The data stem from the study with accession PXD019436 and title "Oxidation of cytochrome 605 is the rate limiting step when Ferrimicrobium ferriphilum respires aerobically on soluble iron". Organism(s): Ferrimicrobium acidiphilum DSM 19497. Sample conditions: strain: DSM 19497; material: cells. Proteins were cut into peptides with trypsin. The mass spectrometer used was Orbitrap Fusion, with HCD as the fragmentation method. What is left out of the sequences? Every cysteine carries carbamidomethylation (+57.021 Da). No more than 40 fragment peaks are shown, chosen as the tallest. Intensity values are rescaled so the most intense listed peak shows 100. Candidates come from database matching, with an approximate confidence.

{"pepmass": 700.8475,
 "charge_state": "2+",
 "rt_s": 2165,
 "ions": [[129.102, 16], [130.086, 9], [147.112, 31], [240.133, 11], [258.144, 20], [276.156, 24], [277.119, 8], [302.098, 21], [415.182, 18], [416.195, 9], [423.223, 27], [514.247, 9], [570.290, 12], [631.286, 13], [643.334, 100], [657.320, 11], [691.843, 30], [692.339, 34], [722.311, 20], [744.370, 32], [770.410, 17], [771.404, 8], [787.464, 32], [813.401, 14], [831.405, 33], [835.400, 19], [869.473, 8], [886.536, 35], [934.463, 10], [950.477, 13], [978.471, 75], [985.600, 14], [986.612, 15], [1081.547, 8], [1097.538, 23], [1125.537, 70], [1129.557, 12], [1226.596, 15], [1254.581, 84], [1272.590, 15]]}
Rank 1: DREMVLSFFEK (prob. 99%)
Calculated mass: 1399.6806 Da | Precursor mass error: -0.1 ppm | Intensity explained: 73% | Backbone bonds with an ion: 9 of 10 | Organism: Ferrimicrobium acidiphilum | Residues whose order the peaks leave open: E3-M4
Fragment assignments: 643.334 [y10++]; 1254.581 [b10]; 978.471 [b8]; 1125.537 [b9]; 692.339 [p-NH3++]; 831.405 [b7]; 744.370 [b6]; 147.112 [y1]; 691.843 [p-H2O++]; 423.223 [y3]; 276.156 [y2]; 1097.538 [a9]; 258.144 [y2-H2O]; 770.410 [y6]; 129.102 [y1-H2O]; 813.401 [b7-H2O]; 631.286 [b5]; 950.477 [a8]; 570.290 [y4]; 1129.557 [y9]; 657.320 [y5]; 130.086 [y1-NH3]; 869.473 [y7]; 277.119 [internal FE]
Another precursor seems to contribute: DADLVVGAALVTGAK (2+), giving 302.098 [b3]; 415.182 [b4]; 514.247 [b5]; 787.464 [y9]; 886.536 [y10]; 985.600 [y11]